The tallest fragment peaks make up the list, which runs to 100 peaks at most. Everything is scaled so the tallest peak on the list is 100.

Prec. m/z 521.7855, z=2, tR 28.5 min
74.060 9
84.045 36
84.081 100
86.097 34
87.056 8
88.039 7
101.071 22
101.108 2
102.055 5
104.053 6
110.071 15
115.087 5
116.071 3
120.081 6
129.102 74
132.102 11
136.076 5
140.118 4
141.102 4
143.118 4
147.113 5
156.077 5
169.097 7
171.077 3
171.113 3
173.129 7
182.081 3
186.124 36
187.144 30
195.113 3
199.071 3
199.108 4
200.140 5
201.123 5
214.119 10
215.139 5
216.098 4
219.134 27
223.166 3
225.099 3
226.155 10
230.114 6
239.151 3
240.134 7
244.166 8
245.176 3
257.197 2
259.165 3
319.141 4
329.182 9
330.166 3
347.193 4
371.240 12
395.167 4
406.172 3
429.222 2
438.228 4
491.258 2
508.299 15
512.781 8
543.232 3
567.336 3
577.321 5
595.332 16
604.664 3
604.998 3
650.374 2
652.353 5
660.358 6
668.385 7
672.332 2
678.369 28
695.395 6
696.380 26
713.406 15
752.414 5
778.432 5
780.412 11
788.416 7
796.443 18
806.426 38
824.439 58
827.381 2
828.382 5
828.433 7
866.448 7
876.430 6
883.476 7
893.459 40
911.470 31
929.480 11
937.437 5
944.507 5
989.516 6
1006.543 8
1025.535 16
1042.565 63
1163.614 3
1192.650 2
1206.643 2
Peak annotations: y1 +L at 132.10 | y2 +S at 219.13 | y3 +Q at 347.19 | y6 +HST at 672.33 | y7 +R at 828.43 | b2 +TI at 215.14 | b3 +R at 371.24 | b4 +H at 508.30 | b5 +S at 595.33 | b6 +T at 696.38 | b7 +Q at 824.44 | b8 +S at 911.47 | y2-H2O at 201.12 | y3-H2O at 329.18 | y3-NH3 at 330.17 | b5-H2O at 577.32 | b6-H2O at 678.37 | b7-H2O at 806.43 | b8-H2O at 893.46 | a1 at 74.06 | a2 at 187.14 | a5 at 567.34 | a6 at 668.39 | a7 at 796.44 | a8 at 883.48 | p-H2O(2+) at 512.78 | p at 1042.57 | imm(Q-NH3) at 84.05 | imm(L/I) at 86.10 | imm(Q) at 101.07 | imm(H) at 110.07
Possible peptides:
#1 TIRHSTQSL	99%
Modified residues: none; Share of listed intensity explained: 52%; Bonds covered: 7 of 8; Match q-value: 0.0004; Source protein: Tubulin-specific chaperone D (TBCD, Q9BTW9); Residues: 997-1005; Precursor neutral mass: 1041.556 Da

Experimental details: The study's record names Homo sapiens and Human immunodeficiency virus 1. Sample details: strain: CD4.221-C*12:02; material: B lymphoblastoid cells; treatment: HIV-1 NL4-3 PolV472A infection; genotype: virus Pol V472A mutant; time: 3 days post infection; extract: HLA class I peptides (W6/32 immunoprecipitation); fraction: even fraction pool. The peptides were not produced by a protease digestion step. Spectra were acquired on Q Exactive HF.